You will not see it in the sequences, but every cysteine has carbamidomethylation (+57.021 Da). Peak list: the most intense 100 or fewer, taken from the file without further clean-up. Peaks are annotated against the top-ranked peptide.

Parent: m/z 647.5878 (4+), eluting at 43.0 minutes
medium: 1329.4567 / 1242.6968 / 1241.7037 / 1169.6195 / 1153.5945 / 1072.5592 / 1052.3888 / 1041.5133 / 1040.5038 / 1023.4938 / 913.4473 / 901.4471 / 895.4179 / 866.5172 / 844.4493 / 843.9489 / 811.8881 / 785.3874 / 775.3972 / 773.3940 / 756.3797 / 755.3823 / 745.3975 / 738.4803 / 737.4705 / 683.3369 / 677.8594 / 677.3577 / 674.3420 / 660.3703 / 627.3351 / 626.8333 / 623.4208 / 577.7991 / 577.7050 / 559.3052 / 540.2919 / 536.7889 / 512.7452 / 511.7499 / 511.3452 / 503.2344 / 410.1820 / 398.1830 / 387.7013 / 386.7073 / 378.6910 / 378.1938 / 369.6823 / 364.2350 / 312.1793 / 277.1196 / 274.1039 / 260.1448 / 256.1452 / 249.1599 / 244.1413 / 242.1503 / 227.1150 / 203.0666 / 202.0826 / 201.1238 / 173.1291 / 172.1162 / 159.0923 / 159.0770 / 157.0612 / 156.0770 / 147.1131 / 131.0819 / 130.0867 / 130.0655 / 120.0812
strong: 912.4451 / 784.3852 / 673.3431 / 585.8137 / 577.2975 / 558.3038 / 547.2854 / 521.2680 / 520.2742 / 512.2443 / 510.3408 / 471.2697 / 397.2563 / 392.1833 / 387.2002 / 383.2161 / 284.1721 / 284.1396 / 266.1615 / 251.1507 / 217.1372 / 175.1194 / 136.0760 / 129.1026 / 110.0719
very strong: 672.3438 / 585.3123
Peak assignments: 147.1131 -> y1 | 284.1721 -> y2 | 397.2563 -> y3 | 510.3408 -> y4 | 623.4208 -> y5 | 737.4705 -> y6 | 866.5172 -> y7 | 1241.7037 -> y10 | 843.9489 -> y14^2+ | 677.3577 -> y17^3+ | 244.1413 -> b2 | 471.2697 -> b4 | 558.3038 -> b5 | 672.3438 -> b6 | 773.3940 -> b7 | 387.2002 -> b7^2+ | 901.4471 -> b8 | 811.8881 -> b14^2+ | 129.1026 -> y1-H2O | 130.0867 -> y1-NH3 | 266.1615 -> y2-H2O | 227.1150 -> b2-NH3 | 540.2919 -> b5-H2O | 755.3823 -> b7-H2O | 378.1938 -> b7-H2O^2+ | 745.3975 -> a7 | 364.2350 -> internal ILH | 110.0719 -> immonium H | 120.0812 -> immonium F | 387.7013 -> b7^2+ isotope | 511.3452 -> y4 isotope | 559.3052 -> b5 isotope | 673.3431 -> b6 isotope | 674.3420 -> b6 2nd isotope | 738.4803 -> y6 isotope | 756.3797 -> b7-H2O isotope | 844.4493 -> y14^2+ isotope | 1242.6968 -> y10 isotope
Proposed peptide: SRLNSNTQGEMKFEVENLILHK
P(correct): 0.99
Mods: none; Elemental formula: C111H183N33O36S; Mass error: -0.1 ppm; Intensity explained: 40%; Precursor neutral mass: 2586.322 Da

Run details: organism=Homo sapiens. The sample was digested using trypsin. Dissociation method: HCD.